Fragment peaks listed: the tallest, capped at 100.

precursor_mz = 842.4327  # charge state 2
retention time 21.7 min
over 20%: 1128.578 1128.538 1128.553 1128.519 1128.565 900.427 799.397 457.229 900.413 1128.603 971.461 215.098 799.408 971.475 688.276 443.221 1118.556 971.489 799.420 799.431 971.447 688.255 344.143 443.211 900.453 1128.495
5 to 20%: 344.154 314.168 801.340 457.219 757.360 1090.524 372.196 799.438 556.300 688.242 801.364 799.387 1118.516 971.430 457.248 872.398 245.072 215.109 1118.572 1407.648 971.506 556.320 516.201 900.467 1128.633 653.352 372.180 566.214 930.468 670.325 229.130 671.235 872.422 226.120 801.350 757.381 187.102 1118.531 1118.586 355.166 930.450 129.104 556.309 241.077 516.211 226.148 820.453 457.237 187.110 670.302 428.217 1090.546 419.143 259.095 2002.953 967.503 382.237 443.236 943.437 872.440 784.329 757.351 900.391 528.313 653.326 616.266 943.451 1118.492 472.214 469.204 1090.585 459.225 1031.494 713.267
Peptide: VDVELPTMPKDSPQQ (very high)
PTMs: none | Elemental formula: C72H118N18O26S | Monoisotopic mass: 1682.8185 Da | Precursor mass error: +19.2 ppm | Matched intensity: 16% | From protein: Interferon alpha/beta receptor 2 (IFNAR2, P48551) | Measured neutral mass: 1682.851 Da
Marked peaks:
187.110	a2+
215.098	b2+
314.168	b3+
355.166	y3-NH3+
372.180	y3+
443.211	b4+
457.219	y8-NH3++
459.225	y4+
556.300	b5+
653.352	b6+
799.397	y7+
930.450	y8+
1031.494	y9+
1128.538	y10+
Looks chimeric with: RDEDGDLVAFSSDEE [z=2] - b4+ 516.211, b6+ 688.255, y6+ 713.267, b7+ 801.340, b8+ 900.413, b9+ 971.447, b10+ 1118.516

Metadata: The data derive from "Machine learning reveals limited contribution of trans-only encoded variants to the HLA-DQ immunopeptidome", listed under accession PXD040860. Sample origin: Homo sapiens. Conditions of this sample: run type: fraction series; strain: IHW09075; material: HLA-homozygous B lymphoblastoid cells; medium: RPMI with 15% fetal bovine serum and sodium pyruvate; extract: HLA-DQ-bound peptides (SPVL3 antibody affinity eluate); fraction: RP-HPLC fraction 20. Sample preparation did not include digestion with a protease. What were the spectra measured on? TripleTOF 5600.